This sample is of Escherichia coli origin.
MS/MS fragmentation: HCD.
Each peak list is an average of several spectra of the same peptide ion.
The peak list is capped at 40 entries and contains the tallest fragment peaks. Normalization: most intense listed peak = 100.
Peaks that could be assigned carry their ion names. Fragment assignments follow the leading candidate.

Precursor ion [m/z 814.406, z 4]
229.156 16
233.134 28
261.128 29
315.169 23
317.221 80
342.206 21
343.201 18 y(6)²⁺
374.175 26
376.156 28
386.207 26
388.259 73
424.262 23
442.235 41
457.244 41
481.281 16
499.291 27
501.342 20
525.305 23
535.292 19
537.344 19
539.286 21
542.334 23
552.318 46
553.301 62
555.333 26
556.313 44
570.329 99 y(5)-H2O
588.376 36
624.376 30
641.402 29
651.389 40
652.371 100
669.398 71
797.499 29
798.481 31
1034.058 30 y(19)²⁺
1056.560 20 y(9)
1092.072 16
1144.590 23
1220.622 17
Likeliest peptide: C(cam)GDIGPGRM(ox)LDPLTIVDMAVAHFSPVNDLK
Estimated confidence: 45%
Not ruled out: C(cam)GDIGPGRMLDPLTIVDM(ox)AVAHFSPVNDLK (confidence 15%); another sequence or form (confidence 40%)